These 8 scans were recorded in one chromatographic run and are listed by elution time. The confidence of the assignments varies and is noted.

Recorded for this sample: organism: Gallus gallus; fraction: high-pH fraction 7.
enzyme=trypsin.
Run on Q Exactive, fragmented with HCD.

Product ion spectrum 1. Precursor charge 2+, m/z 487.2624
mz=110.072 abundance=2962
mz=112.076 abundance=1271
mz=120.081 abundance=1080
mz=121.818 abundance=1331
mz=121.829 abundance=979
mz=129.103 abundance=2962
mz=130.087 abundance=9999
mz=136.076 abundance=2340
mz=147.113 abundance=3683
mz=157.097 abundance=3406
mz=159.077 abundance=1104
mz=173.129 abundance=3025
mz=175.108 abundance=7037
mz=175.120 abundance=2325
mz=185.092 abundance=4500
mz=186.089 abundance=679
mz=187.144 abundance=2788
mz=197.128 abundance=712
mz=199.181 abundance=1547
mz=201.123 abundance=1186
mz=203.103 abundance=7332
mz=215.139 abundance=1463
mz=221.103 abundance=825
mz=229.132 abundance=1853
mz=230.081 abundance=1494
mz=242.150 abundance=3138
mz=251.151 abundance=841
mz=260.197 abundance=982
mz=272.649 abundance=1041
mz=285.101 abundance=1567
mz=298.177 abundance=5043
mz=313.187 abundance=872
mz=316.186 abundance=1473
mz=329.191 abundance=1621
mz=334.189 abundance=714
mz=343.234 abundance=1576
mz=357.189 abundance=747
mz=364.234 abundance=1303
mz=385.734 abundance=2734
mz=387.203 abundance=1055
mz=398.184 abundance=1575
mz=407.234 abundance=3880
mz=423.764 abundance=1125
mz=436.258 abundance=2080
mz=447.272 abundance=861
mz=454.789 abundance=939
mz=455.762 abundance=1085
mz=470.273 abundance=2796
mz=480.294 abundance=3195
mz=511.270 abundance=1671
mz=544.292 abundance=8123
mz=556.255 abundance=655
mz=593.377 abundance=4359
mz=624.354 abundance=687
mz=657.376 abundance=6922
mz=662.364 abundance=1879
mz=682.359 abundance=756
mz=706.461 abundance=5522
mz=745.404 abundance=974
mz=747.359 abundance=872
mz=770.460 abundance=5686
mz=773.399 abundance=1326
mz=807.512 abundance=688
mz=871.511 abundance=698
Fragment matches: no assignments
Match: no reliable match
Precursor neutral mass: 972.510 Da

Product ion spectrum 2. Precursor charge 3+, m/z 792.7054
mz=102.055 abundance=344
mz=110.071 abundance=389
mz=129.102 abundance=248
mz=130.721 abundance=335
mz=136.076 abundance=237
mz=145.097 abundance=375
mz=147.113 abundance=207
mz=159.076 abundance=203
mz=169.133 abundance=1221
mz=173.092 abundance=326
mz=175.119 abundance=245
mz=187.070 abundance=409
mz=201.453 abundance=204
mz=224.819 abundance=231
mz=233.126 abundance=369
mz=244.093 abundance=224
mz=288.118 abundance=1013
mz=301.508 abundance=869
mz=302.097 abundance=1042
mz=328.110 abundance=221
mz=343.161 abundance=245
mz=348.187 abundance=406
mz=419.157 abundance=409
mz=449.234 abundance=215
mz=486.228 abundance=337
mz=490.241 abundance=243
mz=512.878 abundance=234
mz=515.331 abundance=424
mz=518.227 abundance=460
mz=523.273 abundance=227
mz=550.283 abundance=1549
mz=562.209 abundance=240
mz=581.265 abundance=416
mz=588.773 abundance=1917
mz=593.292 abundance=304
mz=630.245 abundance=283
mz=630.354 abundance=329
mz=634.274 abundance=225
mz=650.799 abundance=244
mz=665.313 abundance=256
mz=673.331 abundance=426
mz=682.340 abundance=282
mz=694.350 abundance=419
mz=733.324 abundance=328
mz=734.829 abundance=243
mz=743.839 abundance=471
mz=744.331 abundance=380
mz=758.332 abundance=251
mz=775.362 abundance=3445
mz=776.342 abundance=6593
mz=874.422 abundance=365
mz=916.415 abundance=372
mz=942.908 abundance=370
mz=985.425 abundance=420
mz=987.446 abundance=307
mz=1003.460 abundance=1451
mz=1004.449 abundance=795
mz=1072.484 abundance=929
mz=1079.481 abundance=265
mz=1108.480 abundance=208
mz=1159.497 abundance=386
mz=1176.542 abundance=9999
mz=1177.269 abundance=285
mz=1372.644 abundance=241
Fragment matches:
175.119 → y1
673.331 → y6
916.415 → y8
1079.481 → y9
1176.542 → y10
588.773 → y10²⁺
1372.644 → y12
173.092 → b2
288.118 → b3
419.157 → b4
518.227 → b5
733.324 → b8
1003.460 → b11
1159.497 → y10-NH3
985.425 → b11-H2O
145.097 → a2
159.076 → GT internal
187.070 → AD internal
244.093 → NE internal
102.055 → E immonium
136.076 → Y immonium
Match: TADMVGGTVGNPVPYNEGQGQQR via the M+1 peak
P(correct): 98%
Alternatives: none found
Formula: C98H155N31O36S | Calculated mass: 2374.0972 Da | Organism: Gallus gallus | Precursor neutral mass: 2375.094 Da (M+1 peak)

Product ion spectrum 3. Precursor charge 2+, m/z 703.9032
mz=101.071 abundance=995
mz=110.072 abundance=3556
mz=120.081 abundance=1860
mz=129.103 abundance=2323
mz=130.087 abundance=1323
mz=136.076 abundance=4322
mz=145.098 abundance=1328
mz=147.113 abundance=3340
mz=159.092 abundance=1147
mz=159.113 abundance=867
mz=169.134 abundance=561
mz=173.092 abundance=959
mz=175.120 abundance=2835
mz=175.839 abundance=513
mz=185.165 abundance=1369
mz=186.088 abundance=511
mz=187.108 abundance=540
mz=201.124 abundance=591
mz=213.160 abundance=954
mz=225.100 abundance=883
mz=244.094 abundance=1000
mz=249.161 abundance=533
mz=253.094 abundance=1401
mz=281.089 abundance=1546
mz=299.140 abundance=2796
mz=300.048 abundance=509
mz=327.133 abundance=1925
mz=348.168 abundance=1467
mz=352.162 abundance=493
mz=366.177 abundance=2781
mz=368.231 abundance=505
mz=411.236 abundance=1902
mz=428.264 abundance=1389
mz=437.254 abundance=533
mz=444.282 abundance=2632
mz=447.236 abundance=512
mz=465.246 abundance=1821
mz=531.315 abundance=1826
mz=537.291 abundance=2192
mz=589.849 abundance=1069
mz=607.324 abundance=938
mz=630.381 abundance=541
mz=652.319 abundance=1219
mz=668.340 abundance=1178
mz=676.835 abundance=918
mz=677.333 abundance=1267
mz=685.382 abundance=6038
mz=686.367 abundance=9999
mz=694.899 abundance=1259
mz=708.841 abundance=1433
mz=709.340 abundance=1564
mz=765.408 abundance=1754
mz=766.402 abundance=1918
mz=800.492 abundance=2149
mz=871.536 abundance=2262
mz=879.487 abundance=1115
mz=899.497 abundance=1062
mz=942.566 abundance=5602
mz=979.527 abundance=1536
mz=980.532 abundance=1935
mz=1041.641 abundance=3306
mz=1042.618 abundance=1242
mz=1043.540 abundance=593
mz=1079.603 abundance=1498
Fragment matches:
147.113 → y1
444.282 → y4
531.315 → y5
630.381 → y6
800.492 → y8
871.536 → y9
942.566 → y10
1041.641 → y11
589.849 → y12²⁺
366.177 → b3
465.246 → b4
607.324 → b6
129.103 → y1-H2O
130.087 → y1-NH3
348.168 → b3-H2O
447.236 → b4-H2O
1043.540 → b11-NH3
201.124 → a2
437.254 → a4
694.899 → prec-H2O²⁺
352.162 → N(+0.98)HV internal
110.072 → H immonium
Match: LN(+0.98)HVAAGLVSPSLK
P(correct): 98%
Alternatives: none found
Formula: C63H107N17O19 | Calculated mass: 1405.7929 Da | Precursor neutral mass: 1405.792 Da

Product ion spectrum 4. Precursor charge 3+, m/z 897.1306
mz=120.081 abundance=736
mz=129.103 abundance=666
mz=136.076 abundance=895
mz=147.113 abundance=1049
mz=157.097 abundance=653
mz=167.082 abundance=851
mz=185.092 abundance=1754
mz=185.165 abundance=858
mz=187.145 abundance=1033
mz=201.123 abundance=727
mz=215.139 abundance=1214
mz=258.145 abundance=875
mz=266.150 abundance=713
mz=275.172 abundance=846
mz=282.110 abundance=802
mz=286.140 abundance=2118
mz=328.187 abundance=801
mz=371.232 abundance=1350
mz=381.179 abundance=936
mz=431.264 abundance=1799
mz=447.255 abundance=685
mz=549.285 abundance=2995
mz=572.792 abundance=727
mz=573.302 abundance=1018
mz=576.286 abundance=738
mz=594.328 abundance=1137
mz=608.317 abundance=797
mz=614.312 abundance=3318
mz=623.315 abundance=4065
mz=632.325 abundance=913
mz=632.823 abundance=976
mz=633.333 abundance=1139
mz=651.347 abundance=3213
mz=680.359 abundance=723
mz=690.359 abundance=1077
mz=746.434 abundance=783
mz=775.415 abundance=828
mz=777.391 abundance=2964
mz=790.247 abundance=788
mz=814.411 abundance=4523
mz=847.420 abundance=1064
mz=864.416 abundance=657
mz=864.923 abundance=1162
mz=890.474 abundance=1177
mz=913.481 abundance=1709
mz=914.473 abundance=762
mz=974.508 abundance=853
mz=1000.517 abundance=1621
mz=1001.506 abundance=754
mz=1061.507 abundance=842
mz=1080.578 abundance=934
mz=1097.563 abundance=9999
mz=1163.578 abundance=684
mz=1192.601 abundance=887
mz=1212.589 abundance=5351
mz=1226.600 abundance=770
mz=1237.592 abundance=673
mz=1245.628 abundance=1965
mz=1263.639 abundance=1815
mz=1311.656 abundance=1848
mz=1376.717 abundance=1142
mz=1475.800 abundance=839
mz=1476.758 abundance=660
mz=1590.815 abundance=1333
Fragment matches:
147.113 → y1
275.172 → y2
431.264 → y4
594.328 → y5
651.347 → y6
814.411 → y7
913.481 → y8
1000.517 → y9
1097.563 → y10
549.285 → y10²⁺
1212.589 → y11
1311.656 → y12
914.473 → y17²⁺
286.140 → b3
633.333 → b6
974.508 → b9
1263.639 → b12
632.325 → b12²⁺
1376.717 → b13
1475.800 → b14
1590.815 → b15
129.103 → y1-H2O
1192.601 → y22-H2O²⁺
572.792 → b11-H2O²⁺
1245.628 → b12-H2O
623.315 → b12-H2O²⁺
680.359 → b13-NH3²⁺
258.145 → a3
157.097 → GV internal
167.082 → PS-H2O internal
185.092 → PS internal
187.145 → TL-CO internal
215.139 → TL internal
328.187 → LVD internal
576.286 → PHLNN internal
136.076 → Y immonium
632.823 → b12²⁺ iso1
Match: IGDIPHLNNSTTLVDPSVYGYGVQK via the M+2 peak
P(correct): 99%
Alternatives: none found
Formula: C120H187N31O39 | Calculated mass: 2686.3602 Da | Organism: Gallus gallus | Precursor neutral mass: 2688.370 Da (M+2 peak)

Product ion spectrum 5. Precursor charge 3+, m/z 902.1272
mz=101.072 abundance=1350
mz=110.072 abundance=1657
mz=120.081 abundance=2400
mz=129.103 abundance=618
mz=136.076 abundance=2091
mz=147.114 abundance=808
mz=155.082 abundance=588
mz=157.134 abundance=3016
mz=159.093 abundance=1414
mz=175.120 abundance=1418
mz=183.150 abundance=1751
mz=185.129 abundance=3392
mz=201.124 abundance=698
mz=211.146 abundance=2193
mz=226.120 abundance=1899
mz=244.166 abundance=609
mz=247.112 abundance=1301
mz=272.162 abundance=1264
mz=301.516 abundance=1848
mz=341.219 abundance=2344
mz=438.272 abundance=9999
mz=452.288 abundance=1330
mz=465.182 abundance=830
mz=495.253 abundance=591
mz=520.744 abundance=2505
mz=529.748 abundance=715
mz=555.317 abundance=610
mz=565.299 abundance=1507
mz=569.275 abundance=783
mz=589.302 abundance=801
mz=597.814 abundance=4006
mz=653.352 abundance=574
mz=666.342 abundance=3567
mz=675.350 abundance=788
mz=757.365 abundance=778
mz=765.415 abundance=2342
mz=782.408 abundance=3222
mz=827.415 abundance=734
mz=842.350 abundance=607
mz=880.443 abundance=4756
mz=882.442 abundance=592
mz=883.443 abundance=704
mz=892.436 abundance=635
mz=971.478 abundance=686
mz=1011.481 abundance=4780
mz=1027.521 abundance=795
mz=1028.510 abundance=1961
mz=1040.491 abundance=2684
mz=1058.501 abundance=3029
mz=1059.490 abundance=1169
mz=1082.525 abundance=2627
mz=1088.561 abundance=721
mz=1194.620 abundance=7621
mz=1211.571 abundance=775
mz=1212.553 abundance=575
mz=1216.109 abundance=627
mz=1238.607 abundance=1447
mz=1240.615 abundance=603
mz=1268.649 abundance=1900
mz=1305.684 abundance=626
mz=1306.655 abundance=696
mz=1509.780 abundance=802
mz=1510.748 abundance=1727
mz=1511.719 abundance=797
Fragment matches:
147.114 → y1
244.166 → y2
341.219 → y3
438.272 → y4
1194.620 → y11
597.814 → y11²⁺
495.253 → b5
827.415 → b9
971.478 → b11
1058.501 → b12
1268.649 → b14
1510.748 → b16
129.103 → y1-H2O
589.302 → y11-NH3²⁺
1306.655 → y12-NH3
1040.491 → b12-H2O
101.072 → Q immonium
120.081 → F immonium
Match: TPPQAFGGASGSPLLQ(+0.98)PQTDAMLPPPK
P(correct): 60%
Alternatives: TPPQAFGGASGSPLLQPQTDAMLPPPK via the M+1 peak (confidence 30%)
Either deamidation, or the instrument picked a heavier isotope.
Precursor neutral mass: 2703.360 Da

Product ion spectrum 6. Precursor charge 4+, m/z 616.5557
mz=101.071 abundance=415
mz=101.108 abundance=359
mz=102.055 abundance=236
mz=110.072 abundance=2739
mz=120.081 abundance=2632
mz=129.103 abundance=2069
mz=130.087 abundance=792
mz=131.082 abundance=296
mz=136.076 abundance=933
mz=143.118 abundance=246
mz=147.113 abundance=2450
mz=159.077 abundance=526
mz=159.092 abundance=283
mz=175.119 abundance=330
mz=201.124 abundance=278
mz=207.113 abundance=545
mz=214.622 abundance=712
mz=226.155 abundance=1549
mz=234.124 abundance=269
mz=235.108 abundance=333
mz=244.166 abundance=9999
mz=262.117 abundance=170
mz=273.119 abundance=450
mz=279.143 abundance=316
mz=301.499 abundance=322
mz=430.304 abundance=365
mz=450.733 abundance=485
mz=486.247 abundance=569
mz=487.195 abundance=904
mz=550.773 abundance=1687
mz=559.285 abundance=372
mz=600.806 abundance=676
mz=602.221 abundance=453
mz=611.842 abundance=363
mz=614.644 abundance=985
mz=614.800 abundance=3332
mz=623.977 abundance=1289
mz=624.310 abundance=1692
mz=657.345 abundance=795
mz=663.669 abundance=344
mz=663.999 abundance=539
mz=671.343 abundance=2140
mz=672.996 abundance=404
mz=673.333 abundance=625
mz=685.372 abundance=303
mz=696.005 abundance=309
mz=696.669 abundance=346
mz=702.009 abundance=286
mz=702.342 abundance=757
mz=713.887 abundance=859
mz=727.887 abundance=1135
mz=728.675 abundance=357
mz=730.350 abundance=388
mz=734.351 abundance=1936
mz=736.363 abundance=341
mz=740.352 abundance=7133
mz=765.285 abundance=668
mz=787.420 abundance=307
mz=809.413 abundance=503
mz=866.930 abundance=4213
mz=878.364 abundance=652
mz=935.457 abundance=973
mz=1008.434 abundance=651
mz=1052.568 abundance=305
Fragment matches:
147.113 → y1
244.166 → y2
730.350 → y6
1008.434 → y8
214.622 → b3²⁺
279.143 → b4²⁺
450.733 → b7²⁺
486.247 → b8²⁺
550.773 → b9²⁺
614.800 → b10²⁺
671.343 → b11²⁺
727.887 → b12²⁺
809.413 → b13²⁺
866.930 → b14²⁺
935.457 → b15²⁺
623.977 → b15³⁺
672.996 → b16³⁺
702.009 → b17³⁺
740.352 → b18³⁺
129.103 → y1-H2O
130.087 → y1-NH3
226.155 → y2-H2O
673.333 → y11-NH3²⁺
207.113 → FS-CO internal
235.108 → FS internal
487.195 → DHFS internal
101.071 → Q immonium
101.108 → K immonium
102.055 → E immonium
110.072 → H immonium
120.081 → F immonium
136.076 → Y immonium
624.310 → b15³⁺ iso1
702.342 → b17³⁺ iso1
Match: RRDELTEAEQIIYDHFSDPK via the M+1 peak
P(correct): 99%
Alternatives: none found
Formula: C107H164N30O37 | Calculated mass: 2461.1874 Da | Organism: Gallus gallus | Precursor neutral mass: 2462.194 Da (M+1 peak)

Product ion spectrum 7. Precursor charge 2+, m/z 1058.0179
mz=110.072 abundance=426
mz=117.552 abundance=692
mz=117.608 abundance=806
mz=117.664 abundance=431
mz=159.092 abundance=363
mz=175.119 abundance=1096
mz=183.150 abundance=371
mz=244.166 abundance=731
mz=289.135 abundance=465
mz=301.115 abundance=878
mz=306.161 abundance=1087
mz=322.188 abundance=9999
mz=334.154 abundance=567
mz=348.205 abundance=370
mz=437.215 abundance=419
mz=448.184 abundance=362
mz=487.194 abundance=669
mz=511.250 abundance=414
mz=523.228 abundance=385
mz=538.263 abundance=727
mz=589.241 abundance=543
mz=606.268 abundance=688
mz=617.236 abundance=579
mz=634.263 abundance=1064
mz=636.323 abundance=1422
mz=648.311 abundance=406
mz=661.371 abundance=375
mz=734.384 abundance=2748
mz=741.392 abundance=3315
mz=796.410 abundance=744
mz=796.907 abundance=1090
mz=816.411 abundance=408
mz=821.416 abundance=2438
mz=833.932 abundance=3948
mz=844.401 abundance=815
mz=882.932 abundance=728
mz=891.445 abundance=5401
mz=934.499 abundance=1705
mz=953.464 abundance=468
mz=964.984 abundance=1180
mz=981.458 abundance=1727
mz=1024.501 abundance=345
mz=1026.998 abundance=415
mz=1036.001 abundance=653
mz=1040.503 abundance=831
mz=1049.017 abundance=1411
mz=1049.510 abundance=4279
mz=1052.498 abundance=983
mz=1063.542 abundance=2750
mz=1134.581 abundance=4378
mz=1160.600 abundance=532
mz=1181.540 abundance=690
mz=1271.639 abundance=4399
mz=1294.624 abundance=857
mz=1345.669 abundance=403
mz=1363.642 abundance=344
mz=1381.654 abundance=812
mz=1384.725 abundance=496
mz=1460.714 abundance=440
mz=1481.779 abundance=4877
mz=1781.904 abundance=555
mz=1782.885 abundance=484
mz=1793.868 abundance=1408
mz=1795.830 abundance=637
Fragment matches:
175.119 → y1
322.188 → y2
437.215 → y3
538.263 → y4
734.384 → y6
821.416 → y7
934.499 → y8
1063.542 → y9
1134.581 → y10
1271.639 → y11
636.323 → y11²⁺
1384.725 → y12
1481.779 → y13
741.392 → y13²⁺
833.932 → y15²⁺
891.445 → y16²⁺
964.984 → y17²⁺
334.154 → b2
634.263 → b5
844.401 → b7
981.458 → b8
1052.498 → b9
1181.540 → b10
1294.624 → b11
1381.654 → b12
796.410 → y14-H2O²⁺
796.907 → y14-NH3²⁺
882.932 → y16-NH3²⁺
617.236 → b5-NH3
1363.642 → b12-H2O
306.161 → a2
606.268 → a5
953.464 → a8
1024.501 → a9
1049.017 → prec-H2O²⁺
1049.510 → prec-NH3²⁺
301.115 → N(+0.98)GQ internal
348.205 → PIH internal
448.184 → FN(+0.98)GQ internal
661.371 → PIHAEL internal
110.072 → H immonium
159.092 → W immonium
Match: WFN(+0.98)GQPIHAELSPVTDFR
P(correct): 99%
Alternatives: none found
Formula: C98H139N25O28 | Calculated mass: 2114.0221 Da | Precursor neutral mass: 2114.021 Da

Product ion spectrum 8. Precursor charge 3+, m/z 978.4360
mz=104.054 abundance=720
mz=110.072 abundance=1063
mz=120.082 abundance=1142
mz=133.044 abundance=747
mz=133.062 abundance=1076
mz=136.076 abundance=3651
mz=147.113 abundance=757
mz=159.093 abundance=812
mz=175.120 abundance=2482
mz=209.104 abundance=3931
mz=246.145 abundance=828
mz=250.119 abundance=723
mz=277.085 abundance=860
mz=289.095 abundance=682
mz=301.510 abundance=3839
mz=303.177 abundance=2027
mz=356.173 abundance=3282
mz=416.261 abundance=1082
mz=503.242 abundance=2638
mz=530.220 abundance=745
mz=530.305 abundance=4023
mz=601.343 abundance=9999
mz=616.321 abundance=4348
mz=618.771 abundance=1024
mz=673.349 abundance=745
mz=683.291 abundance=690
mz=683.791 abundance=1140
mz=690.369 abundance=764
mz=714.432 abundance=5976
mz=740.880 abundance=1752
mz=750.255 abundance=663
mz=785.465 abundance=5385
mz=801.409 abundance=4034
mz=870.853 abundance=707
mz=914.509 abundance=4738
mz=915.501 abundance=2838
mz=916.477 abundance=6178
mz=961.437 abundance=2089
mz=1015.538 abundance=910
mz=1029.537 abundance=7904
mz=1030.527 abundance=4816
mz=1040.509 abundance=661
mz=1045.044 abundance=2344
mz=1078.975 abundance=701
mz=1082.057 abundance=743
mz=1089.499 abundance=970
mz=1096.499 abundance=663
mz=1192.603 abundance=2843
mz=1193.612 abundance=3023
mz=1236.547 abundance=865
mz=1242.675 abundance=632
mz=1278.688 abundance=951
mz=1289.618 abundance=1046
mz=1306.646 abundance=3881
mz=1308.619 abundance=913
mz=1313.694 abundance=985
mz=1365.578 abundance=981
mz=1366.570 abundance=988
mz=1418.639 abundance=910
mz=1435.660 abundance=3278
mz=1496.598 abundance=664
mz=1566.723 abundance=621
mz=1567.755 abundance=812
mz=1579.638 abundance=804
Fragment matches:
175.120 → y1
303.177 → y2
416.261 → y3
530.305 → y4
601.343 → y5
714.432 → y6
785.465 → y7
914.509 → y8
1029.537 → y9
1192.603 → y10
1306.646 → y11
1566.723 → y13
209.104 → b2
356.173 → b3
503.242 → b4
616.321 → b5
673.349 → b6
801.409 → b7
961.437 → b8
1089.499 → b9
618.771 → b10²⁺
1365.578 → b11
683.291 → b11²⁺
1289.618 → y11-NH3
277.085 → M(+15.99)E internal
104.054 → M immonium
110.072 → H immonium
120.082 → F immonium
133.044 → C(cam) immonium
136.076 → Y immonium
683.791 → b11²⁺ iso1
1193.612 → y10 iso1
1366.570 → b11 iso1
Match: AHFFLGQC(+57.02)QM(+15.99)EMENYDEAIANLQR via the M+2 peak
P(correct): 99%
Alternatives: none found
Formula: C125H187N35O41S3 | Calculated mass: 2930.2786 Da | Organism: Gallus gallus | Precursor neutral mass: 2932.286 Da (M+2 peak)